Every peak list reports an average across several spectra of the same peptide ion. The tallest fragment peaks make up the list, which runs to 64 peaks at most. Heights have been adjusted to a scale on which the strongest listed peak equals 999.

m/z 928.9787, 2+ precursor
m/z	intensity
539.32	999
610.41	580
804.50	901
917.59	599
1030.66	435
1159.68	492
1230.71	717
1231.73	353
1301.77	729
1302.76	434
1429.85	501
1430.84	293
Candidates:
1) QEVAGAAAELLHAASAYGK (0.90)
Modifications: none
Chemical formula: C81H129N23O27
Monoisotopic mass: 1855.9428 Da
Cleavages seen: 7 of 18
Order taken from the database: Q1-A4, G5-A6, H12-K19
Peak identities:
539.32	b6-NH3
610.41	b7-NH3
804.50	y8
917.59	y9
1030.66	y10
1159.68	y11
1230.71	y12
1231.73	y12 13C
1301.77	y13
1302.76	y13 13C
1429.85	y15
1430.84	y15 13C

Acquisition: The sample comes from Zea mays. Acquired with HCD fragmentation. Expect fragment mass errors of up to 0.5 m/z.